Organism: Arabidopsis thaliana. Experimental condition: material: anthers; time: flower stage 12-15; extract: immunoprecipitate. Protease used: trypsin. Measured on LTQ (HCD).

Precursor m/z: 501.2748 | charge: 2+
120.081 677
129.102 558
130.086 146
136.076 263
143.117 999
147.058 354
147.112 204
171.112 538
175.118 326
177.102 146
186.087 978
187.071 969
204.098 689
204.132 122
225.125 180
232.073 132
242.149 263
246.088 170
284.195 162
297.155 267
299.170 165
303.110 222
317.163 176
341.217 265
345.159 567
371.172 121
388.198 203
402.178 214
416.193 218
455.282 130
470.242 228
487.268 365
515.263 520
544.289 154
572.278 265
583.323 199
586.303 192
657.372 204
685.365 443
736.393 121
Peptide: VAC(pam)GIIGLQG
Assignment confidence: medium
Also possible: none found
Precursor neutral mass: 1000.535 Da
Peak labels: y2 at 204.098, b2 at 171.112, b3 at 345.159, b4 at 402.178, b5 at 515.263, b7 at 685.365, y2-H2O at 186.087, y2-NH3 at 187.071, y3-H2O at 299.170, a2 at 143.117, a3 at 317.163, a5 at 487.268, a7 at 657.372, int. GII at 284.195, int. AC(pam)G at 303.110, int. GIIG at 341.217, int. AC(pam)GI at 416.193